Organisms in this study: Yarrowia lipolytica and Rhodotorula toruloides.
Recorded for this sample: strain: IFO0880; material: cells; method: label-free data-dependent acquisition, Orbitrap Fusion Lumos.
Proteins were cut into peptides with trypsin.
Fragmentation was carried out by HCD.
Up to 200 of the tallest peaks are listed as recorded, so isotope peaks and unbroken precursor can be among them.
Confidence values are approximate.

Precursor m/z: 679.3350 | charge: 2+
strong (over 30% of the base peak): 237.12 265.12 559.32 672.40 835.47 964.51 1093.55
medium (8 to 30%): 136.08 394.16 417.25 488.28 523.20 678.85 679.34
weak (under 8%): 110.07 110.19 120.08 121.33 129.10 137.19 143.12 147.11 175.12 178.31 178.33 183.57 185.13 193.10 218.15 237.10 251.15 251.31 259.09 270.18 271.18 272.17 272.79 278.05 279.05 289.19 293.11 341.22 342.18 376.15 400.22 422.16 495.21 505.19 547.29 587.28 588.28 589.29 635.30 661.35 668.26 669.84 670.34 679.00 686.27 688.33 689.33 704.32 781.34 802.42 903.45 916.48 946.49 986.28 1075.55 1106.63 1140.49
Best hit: TYEEYLAAQAAK 99%
Modifications: none
Error: -0.5 ppm
Intensity explained: 79%
Backbone bonds with an ion: 10 of 11
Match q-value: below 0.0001
Neutral mass: 1356.655 Da
Cleavage: one end was not made by the enzyme
Order not fixed by the main ion series: T1-Y2
Fragment ions: 147.11 (y1); 218.15 (y2); 289.19 (y3); 417.25 (y4); 488.28 (y5); 559.32 (y6); 672.40 (y7); 835.47 (y8); 964.51 (y9); 1093.55 (y10); 265.12 (b2); 394.16 (b3); 523.20 (b4); 686.27 (b5); 129.10 (y1-18); 400.22 (y4-17); 946.49 (y9-18); 1075.55 (y10-18); 376.15 (b3-18); 505.19 (b4-18); 668.26 (b5-18); 781.34 (b6-18); 237.12 (a2); 495.21 (a4); 670.34 (p-18^2); 679.34 (p^2); 185.13 (internal LA); 259.09 (internal EE); 293.11 (internal YE); 342.18 (internal AAQA); 422.16 (internal YEE); 136.08 (imm. Y)